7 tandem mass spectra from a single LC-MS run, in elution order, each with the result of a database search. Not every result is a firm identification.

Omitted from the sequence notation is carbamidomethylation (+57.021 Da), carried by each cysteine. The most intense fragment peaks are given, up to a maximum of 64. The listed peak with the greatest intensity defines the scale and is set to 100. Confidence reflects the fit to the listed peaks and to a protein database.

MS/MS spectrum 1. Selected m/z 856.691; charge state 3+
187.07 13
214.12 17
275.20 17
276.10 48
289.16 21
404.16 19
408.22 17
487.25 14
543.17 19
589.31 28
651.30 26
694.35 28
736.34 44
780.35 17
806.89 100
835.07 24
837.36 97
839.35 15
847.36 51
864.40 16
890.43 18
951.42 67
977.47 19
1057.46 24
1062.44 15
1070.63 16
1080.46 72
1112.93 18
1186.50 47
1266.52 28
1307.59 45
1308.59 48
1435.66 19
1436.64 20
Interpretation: GGVQNGDKDGEENGEENGEENGGFK as its M+2 isotope
Certainty: probable, 85%
Close rivals: nothing close
Modified residues: none
Intensity explained: 44%
Organism: Nasonia vitripennis
Annotation:
187.07 13 GE internal
214.12 17 b3
275.20 17 unknown
276.10 48 unknown
289.16 21 unknown
404.16 19 unknown
408.22 17 y4
487.25 14 unknown
543.17 19 unknown
589.31 28 unknown
651.30 26 y6
694.35 28 unknown
736.34 44 unknown
780.35 17 y7
806.89 100 unknown
835.07 24 unknown
837.36 97 y8
839.35 15 y16-H2O^2
847.36 51 unknown
864.40 16 unknown
890.43 18 unknown
951.42 67 y9
977.47 19 unknown
1057.46 24 b11
1062.44 15 y10-H2O
1070.63 16 unknown
1080.46 72 y10
1112.93 18 y21^2
1186.50 47 b12
1266.52 28 y12
1307.59 45 unknown
1308.59 48 unknown
1435.66 19 unknown
1436.64 20 unknown

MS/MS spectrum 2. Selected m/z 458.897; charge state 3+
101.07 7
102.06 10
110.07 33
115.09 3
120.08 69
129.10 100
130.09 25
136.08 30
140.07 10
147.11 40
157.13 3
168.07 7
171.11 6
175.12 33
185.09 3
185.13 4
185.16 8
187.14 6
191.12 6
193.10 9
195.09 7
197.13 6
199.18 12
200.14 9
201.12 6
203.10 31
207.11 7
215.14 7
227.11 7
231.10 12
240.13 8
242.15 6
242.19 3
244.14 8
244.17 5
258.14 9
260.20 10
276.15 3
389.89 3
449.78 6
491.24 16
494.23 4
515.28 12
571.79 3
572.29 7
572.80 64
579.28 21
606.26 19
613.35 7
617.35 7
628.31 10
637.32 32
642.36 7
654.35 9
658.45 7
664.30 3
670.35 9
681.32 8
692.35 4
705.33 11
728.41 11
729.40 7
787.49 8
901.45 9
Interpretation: TESRPVVDNW(ox)R
Certainty: favoured, 75%
Close rivals: nothing close
Annotation:
101.07 7 unknown
102.06 10 imm E
110.07 33 unknown
115.09 3 unknown
120.08 69 unknown
129.10 100 unknown
130.09 25 unknown
136.08 30 unknown
140.07 10 unknown
147.11 40 unknown
157.13 3 unknown
168.07 7 unknown
171.11 6 unknown
175.12 33 y1
185.09 3 unknown
185.13 4 unknown
185.16 8 unknown
187.14 6 unknown
191.12 6 unknown
193.10 9 unknown
195.09 7 unknown
197.13 6 unknown
199.18 12 unknown
200.14 9 unknown
201.12 6 unknown
203.10 31 a2
207.11 7 unknown
215.14 7 unknown
227.11 7 unknown
231.10 12 b2
240.13 8 unknown
242.15 6 unknown
242.19 3 unknown
244.14 8 unknown
244.17 5 unknown
258.14 9 unknown
260.20 10 unknown
276.15 3 unknown
389.89 3 unknown
449.78 6 unknown
491.24 16 y3
494.23 4 unknown
515.28 12 unknown
571.79 3 unknown
572.29 7 unknown
572.80 64 y9^2
579.28 21 unknown
606.26 19 y4
613.35 7 unknown
617.35 7 unknown
628.31 10 y10-H2O^2
637.32 32 y10^2
642.36 7 a6
654.35 9 unknown
658.45 7 unknown
664.30 3 unknown
670.35 9 b6
681.32 8 unknown
692.35 4 unknown
705.33 11 y5
728.41 11 unknown
729.40 7 unknown
787.49 8 unknown
901.45 9 y7

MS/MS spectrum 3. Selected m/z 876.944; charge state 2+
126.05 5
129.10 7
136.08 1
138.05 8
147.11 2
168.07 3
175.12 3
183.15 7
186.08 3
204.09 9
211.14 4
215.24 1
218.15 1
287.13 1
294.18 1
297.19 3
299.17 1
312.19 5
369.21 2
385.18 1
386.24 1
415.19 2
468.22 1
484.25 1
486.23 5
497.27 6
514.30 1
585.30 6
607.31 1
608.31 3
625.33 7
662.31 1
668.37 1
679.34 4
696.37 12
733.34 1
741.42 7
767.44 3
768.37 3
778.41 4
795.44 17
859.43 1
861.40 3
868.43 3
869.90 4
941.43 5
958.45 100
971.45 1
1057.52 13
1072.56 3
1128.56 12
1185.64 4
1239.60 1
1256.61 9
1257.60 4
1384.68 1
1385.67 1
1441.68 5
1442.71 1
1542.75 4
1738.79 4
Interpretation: PITGQQAVPGAANMQNR
Certainty: secure, 99%
Close rivals: nothing close
Modified residues: none
Intensity explained: 73%
Organism: Nasonia vitripennis
Annotation:
126.05 5 unknown
129.10 7 unknown
136.08 1 unknown
138.05 8 unknown
147.11 2 unknown
168.07 3 unknown
175.12 3 y1
183.15 7 a2
186.08 3 unknown
204.09 9 unknown
211.14 4 b2
215.24 1 unknown
218.15 1 unknown
287.13 1 TGQ internal
294.18 1 b3-H2O
297.19 3 unknown
299.17 1 QAV internal
312.19 5 b3
369.21 2 b4
385.18 1 GQQA internal
386.24 1 unknown
415.19 2 TGQQ internal
468.22 1 unknown
484.25 1 unknown
486.23 5 unknown
497.27 6 b5
514.30 1 unknown
585.30 6 unknown
607.31 1 b6-H2O
608.31 3 b6-NH3
625.33 7 b6
662.31 1 y5
668.37 1 a7
679.34 4 b7-NH3
696.37 12 b7
733.34 1 y6
741.42 7 unknown
767.44 3 a8
768.37 3 unknown
778.41 4 b8-NH3
795.44 17 b8
859.43 1 unknown
861.40 3 y8
868.43 3 p-NH3^2
869.90 4 unknown
941.43 5 y9-NH3
958.45 100 y9
971.45 1 unknown
1057.52 13 y10
1072.56 3 unknown
1128.56 12 y11
1185.64 4 unknown
1239.60 1 y12-NH3
1256.61 9 y12
1257.60 4 unknown
1384.68 1 y13
1385.67 1 y13 13C
1441.68 5 y14
1442.71 1 unknown
1542.75 4 y15
1738.79 4 unknown

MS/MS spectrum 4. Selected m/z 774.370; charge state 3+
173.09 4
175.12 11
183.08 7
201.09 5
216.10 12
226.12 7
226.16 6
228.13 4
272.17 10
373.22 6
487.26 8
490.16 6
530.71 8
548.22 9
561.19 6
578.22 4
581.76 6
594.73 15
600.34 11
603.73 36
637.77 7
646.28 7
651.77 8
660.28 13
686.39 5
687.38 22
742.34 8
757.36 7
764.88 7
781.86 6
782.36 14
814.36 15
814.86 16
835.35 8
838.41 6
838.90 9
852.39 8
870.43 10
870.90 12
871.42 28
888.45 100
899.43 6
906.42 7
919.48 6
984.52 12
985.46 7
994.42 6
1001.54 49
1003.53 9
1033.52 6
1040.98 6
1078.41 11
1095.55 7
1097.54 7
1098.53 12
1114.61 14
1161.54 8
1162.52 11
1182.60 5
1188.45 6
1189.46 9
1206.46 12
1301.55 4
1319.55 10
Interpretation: EAESERM(ox)DNQLINSSLNTPR as its M+1 isotope
Certainty: secure, 99%
Close rivals: nothing close
Modified residues: oxidation on M7
Intensity explained: 61%
Organism: Nasonia vitripennis
Annotation:
173.09 4 a2
175.12 11 y1
183.08 7 b2-H2O
201.09 5 b2
216.10 12 NT internal
226.12 7 unknown
226.16 6 unknown
228.13 4 IN internal
272.17 10 y2
373.22 6 y3
487.26 8 y4
490.16 6 unknown
530.71 8 b9-H2O^2
548.22 9 unknown
561.19 6 unknown
578.22 4 unknown
581.76 6 unknown
594.73 15 b10-H2O^2
600.34 11 y5
603.73 36 b10^2
637.77 7 unknown
646.28 7 unknown
651.77 8 b11-NH3^2
660.28 13 b11^2
686.39 5 unknown
687.38 22 y6
742.34 8 unknown
757.36 7 unknown
764.88 7 unknown
781.86 6 unknown
782.36 14 unknown
814.36 15 unknown
814.86 16 unknown
835.35 8 unknown
838.41 6 unknown
838.90 9 unknown
852.39 8 unknown
870.43 10 y8-H2O
870.90 12 unknown
871.42 28 y8-NH3
888.45 100 y8
899.43 6 unknown
906.42 7 unknown
919.48 6 unknown
984.52 12 y9-NH3
985.46 7 unknown
994.42 6 unknown
1001.54 49 y9
1003.53 9 unknown
1033.52 6 unknown
1040.98 6 unknown
1078.41 11 b9
1095.55 7 unknown
1097.54 7 unknown
1098.53 12 unknown
1114.61 14 y10
1161.54 8 unknown
1162.52 11 unknown
1182.60 5 unknown
1188.45 6 b10-H2O
1189.46 9 b10-NH3
1206.46 12 b10
1301.55 4 b11-H2O
1319.55 10 b11

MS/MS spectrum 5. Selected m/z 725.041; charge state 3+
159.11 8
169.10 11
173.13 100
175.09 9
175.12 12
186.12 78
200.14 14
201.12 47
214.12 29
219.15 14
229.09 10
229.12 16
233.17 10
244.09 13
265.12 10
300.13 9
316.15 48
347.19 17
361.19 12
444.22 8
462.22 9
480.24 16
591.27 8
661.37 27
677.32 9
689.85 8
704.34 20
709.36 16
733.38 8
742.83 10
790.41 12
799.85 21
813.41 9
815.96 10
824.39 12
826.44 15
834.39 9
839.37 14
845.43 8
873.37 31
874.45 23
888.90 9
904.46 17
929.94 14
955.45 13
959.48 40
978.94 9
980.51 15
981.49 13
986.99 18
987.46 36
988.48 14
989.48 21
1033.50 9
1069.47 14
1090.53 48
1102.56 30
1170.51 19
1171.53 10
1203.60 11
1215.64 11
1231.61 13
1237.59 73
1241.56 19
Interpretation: AKNEEQLKELDGIIEDAEK as its M+1 isotope
Certainty: secure, 99%
Close rivals: nothing close
Modified residues: none
Intensity explained: 16%
Organism: Nasonia vitripennis
Annotation:
159.11 8 unknown
169.10 11 unknown
173.13 100 unknown
175.09 9 unknown
175.12 12 unknown
186.12 78 unknown
200.14 14 b2
201.12 47 unknown
214.12 29 unknown
219.15 14 unknown
229.09 10 unknown
229.12 16 unknown
233.17 10 unknown
244.09 13 unknown
265.12 10 unknown
300.13 9 unknown
316.15 48 unknown
347.19 17 y3
361.19 12 unknown
444.22 8 unknown
462.22 9 y4
480.24 16 unknown
591.27 8 y5
661.37 27 unknown
677.32 9 unknown
689.85 8 unknown
704.34 20 y6
709.36 16 unknown
733.38 8 unknown
742.83 10 unknown
790.41 12 unknown
799.85 21 unknown
813.41 9 b7
815.96 10 unknown
824.39 12 unknown
826.44 15 unknown
834.39 9 unknown
839.37 14 unknown
845.43 8 unknown
873.37 31 unknown
874.45 23 y8
888.90 9 unknown
904.46 17 b16-H2O^2
929.94 14 unknown
955.45 13 unknown
959.48 40 unknown
978.94 9 unknown
980.51 15 unknown
981.49 13 unknown
986.99 18 y17^2
987.46 36 unknown
988.48 14 unknown
989.48 21 y9
1033.50 9 unknown
1069.47 14 unknown
1090.53 48 unknown
1102.56 30 y10
1170.51 19 unknown
1171.53 10 unknown
1203.60 11 unknown
1215.64 11 unknown
1231.61 13 y11
1237.59 73 unknown
1241.56 19 unknown

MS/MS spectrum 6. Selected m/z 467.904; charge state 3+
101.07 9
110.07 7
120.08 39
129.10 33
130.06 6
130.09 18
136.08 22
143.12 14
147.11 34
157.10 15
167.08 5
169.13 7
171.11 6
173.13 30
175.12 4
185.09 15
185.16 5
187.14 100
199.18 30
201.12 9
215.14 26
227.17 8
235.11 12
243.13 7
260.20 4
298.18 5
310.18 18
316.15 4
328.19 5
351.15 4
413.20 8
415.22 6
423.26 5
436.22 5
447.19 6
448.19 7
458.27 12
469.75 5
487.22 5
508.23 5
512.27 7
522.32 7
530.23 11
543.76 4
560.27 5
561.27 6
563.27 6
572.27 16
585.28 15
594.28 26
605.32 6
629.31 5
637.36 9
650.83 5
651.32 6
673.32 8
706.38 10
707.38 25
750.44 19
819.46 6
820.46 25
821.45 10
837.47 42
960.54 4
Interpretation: TLTIIDTGIGMTK + a calcium ion in place of two protons (+37.947 Da) (site open)
Certainty: probable, 90%
Close rivals: nothing close
Organism: Nasonia vitripennis
Annotation:
101.07 9 unknown
110.07 7 unknown
120.08 39 unknown
129.10 33 y1-H2O
130.06 6 unknown
130.09 18 y1-NH3
136.08 22 unknown
143.12 14 unknown
147.11 34 y1
157.10 15 unknown
167.08 5 unknown
169.13 7 unknown
171.11 6 unknown
173.13 30 unknown
175.12 4 unknown
185.09 15 unknown
185.16 5 unknown
187.14 100 a2
199.18 30 unknown
201.12 9 unknown
215.14 26 b2
227.17 8 unknown
235.11 12 unknown
243.13 7 unknown
260.20 4 unknown
298.18 5 b3-H2O
310.18 18 unknown
316.15 4 unknown
328.19 5 unknown
351.15 4 unknown
413.20 8 unknown
415.22 6 unknown
423.26 5 unknown
436.22 5 y4
447.19 6 unknown
448.19 7 unknown
458.27 12 unknown
469.75 5 unknown
487.22 5 y9^2
508.23 5 unknown
512.27 7 unknown
522.32 7 unknown
530.23 11 unknown
543.76 4 y10^2
560.27 5 unknown
561.27 6 unknown
563.27 6 unknown
572.27 16 unknown
585.28 15 y11-H2O^2
594.28 26 y11^2
605.32 6 unknown
629.31 5 unknown
637.36 9 unknown
650.83 5 y12^2
651.32 6 unknown
673.32 8 unknown
706.38 10 unknown
707.38 25 y7
750.44 19 unknown
819.46 6 unknown
820.46 25 unknown
821.45 10 unknown
837.47 42 unknown
960.54 4 unknown

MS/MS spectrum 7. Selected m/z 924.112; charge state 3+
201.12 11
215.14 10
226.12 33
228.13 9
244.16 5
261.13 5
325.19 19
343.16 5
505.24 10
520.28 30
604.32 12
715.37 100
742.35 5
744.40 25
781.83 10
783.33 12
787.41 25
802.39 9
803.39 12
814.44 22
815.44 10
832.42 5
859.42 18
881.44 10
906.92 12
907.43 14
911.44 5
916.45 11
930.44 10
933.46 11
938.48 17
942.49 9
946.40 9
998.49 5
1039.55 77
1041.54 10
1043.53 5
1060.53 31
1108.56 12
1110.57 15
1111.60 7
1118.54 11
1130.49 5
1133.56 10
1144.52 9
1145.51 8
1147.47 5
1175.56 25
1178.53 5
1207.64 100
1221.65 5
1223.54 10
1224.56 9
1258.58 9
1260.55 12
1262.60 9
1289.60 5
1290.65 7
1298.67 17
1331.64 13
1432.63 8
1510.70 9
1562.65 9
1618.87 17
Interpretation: YDDKNFYSNIGNMPAPQVPLTNDR as its M+1 isotope
Certainty: probable, 90%
Close rivals: nothing close
Modified residues: none
Intensity explained: 51%
Organism: Nasonia vitripennis
Annotation:
201.12 11 unknown
215.14 10 LT internal
226.12 33 PQ internal
228.13 9 NI internal
244.16 5 unknown
261.13 5 unknown
325.19 19 PQV internal
343.16 5 unknown
505.24 10 y4
520.28 30 y9^2
604.32 12 y11^2
715.37 100 y6
742.35 5 unknown
744.40 25 unknown
781.83 10 b13^2
783.33 12 b6
787.41 25 unknown
802.39 9 unknown
803.39 12 unknown
814.44 22 y7
815.44 10 unknown
832.42 5 unknown
859.42 18 unknown
881.44 10 unknown
906.92 12 unknown
907.43 14 unknown
911.44 5 unknown
916.45 11 unknown
930.44 10 unknown
933.46 11 unknown
938.48 17 unknown
942.49 9 y8
946.40 9 b7
998.49 5 unknown
1039.55 77 y9
1041.54 10 unknown
1043.53 5 unknown
1060.53 31 unknown
1108.56 12 unknown
1110.57 15 y10
1111.60 7 unknown
1118.54 11 unknown
1130.49 5 unknown
1133.56 10 unknown
1144.52 9 unknown
1145.51 8 unknown
1147.47 5 b9
1175.56 25 unknown
1178.53 5 unknown
1207.64 100 y11
1221.65 5 unknown
1223.54 10 unknown
1224.56 9 unknown
1258.58 9 unknown
1260.55 12 b10
1262.60 9 unknown
1289.60 5 b23-NH3^2
1290.65 7 unknown
1298.67 17 unknown
1331.64 13 unknown
1432.63 8 unknown
1510.70 9 unknown
1562.65 9 b13
1618.87 17 unknown

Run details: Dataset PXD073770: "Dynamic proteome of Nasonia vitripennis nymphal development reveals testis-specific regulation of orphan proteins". The sample is from Nasonia vitripennis. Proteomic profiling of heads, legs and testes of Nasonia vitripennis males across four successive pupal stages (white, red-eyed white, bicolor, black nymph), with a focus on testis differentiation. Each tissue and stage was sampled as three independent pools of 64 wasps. enzyme=trypsin. Note that the instrument was Q Exactive HF.